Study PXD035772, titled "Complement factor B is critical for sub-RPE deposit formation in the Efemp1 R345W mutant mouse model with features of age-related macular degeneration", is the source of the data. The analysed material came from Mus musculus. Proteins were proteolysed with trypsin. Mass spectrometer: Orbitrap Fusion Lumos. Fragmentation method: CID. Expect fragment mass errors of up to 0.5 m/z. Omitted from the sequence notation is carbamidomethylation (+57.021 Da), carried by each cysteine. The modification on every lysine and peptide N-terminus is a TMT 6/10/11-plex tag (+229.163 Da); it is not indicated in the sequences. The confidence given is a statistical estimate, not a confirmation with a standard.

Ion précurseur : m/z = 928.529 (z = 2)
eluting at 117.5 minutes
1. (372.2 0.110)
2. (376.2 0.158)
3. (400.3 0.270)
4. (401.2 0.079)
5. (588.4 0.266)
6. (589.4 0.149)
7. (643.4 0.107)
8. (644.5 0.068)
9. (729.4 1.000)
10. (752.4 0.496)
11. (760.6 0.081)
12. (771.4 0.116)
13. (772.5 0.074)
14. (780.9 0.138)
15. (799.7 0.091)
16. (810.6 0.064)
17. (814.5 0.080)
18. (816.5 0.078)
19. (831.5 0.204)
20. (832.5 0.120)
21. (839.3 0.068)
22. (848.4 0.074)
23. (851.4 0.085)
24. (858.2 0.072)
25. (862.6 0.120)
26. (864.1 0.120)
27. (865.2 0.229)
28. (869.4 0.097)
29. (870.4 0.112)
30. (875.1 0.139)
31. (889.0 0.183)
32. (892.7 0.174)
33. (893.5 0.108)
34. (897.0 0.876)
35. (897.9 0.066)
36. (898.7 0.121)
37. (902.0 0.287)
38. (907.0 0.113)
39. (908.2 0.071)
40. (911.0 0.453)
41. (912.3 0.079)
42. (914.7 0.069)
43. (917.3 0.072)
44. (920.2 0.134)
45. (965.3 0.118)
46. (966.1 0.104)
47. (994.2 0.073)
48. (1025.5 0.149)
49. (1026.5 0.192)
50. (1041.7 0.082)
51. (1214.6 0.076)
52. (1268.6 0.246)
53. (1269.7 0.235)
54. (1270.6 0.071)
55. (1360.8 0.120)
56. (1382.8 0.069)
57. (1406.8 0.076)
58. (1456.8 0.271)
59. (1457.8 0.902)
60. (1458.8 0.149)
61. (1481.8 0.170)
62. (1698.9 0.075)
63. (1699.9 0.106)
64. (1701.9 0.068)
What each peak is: a2 372.2, y1 376.2, b2 400.3, b2+i 401.2, y3 588.4, y5-NH3 814.5, y5 831.5, y5+i 832.5, b8 1025.5, b10 1268.6, b10+i 1269.7, y11 1456.8
Ranking:
#1 GLPPNTTDQDLVK 0.90
PTMs: only the fixed ones | Molecular formula: C76[13C]8H140N18[15N]2O26 | Theoretical neutral mass: 1855.0457 Da | Matched intensity: 20% | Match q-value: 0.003 | Protein's organism: Mus musculus | Observed mass: 1855.043 Da